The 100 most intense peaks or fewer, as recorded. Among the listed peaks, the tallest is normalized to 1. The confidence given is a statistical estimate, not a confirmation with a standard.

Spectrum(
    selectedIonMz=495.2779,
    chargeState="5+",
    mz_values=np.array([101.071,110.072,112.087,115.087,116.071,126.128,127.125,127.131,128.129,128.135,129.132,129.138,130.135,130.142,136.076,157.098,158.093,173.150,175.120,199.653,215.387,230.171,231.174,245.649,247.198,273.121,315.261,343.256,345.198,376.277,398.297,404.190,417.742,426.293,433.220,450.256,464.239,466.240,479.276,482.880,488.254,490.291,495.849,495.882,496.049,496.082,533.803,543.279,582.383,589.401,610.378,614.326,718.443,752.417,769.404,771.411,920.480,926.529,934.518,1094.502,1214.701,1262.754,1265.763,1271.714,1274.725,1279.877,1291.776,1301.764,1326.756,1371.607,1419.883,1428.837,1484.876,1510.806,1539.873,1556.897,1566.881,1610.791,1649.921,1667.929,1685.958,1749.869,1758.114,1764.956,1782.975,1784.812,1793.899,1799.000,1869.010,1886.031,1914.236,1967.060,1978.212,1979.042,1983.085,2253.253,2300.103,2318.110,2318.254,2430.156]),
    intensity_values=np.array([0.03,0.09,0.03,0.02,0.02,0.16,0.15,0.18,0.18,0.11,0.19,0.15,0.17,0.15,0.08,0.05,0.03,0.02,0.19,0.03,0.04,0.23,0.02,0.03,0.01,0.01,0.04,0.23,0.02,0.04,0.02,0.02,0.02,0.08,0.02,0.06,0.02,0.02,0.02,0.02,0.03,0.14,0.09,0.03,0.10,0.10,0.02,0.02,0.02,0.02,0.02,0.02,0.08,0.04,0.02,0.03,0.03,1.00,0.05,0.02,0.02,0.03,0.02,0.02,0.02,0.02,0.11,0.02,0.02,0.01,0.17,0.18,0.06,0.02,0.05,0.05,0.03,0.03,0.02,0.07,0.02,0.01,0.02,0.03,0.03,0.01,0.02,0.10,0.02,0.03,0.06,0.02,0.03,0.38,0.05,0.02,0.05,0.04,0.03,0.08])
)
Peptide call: [TMT6plex]-LM[Oxidation]PSNQQHK[TMT6plex]TDEK[TMT6plex]GR 99%
Molecular formula: C96[13C]12H181N28[15N]3O32S
Bond coverage: 11 of 14
Protein match: Structural maintenance of chromosomes flexible hinge domain-containing protein 1 (SMCHD1, A6NHR9)
Organism: Homo sapiens
Order not shown by the fragments: N5-Q6, T10-D11, K13-G14
Assigned peaks:
- immonium Q, 101.071
- immonium H, 110.072
- immonium R-NH3, 112.087
- tag reporter, 126.128
- tag reporter, 127.125
- tag reporter, 127.131
- tag reporter, 128.129
- tag reporter, 128.135
- tag reporter, 129.132
- tag reporter, 129.138
- tag reporter, 130.135
- tag reporter, 130.142
- y(1)-NH3, 158.093
- y(1), 175.120
- whole tag, 230.171
- whole tag iso1, 231.174
- a(1), 315.261
- b(1), 343.256
- b(2)-CH4SO, 426.293
- b(2), 490.291
- y(3), 589.401
- b(4)-CH4SO, 610.378
- y(4), 718.443
- y(6), 934.518
- y(7), 1291.776
- y(8), 1428.837
- y(9)-NH3, 1539.873
- y(9), 1556.897
- y(10)-NH3, 1667.929
- y(11), 1799.000
- y(12)-NH3, 1869.010
- y(12), 1886.031
- y(13), 1983.085

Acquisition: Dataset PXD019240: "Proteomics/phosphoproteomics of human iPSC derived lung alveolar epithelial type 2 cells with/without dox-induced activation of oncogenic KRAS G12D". Organism: Homo sapiens. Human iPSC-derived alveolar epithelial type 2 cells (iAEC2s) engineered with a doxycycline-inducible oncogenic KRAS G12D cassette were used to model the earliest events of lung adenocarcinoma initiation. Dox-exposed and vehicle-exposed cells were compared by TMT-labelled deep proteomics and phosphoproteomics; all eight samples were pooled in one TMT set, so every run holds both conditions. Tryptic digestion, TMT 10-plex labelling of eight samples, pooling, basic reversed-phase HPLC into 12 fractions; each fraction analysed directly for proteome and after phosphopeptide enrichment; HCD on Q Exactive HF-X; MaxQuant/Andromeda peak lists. Proteolysis was carried out with trypsin. The peptides were measured on Q Exactive HF-X. Fragments with a clear isotope pattern were recalculated as singly charged ions.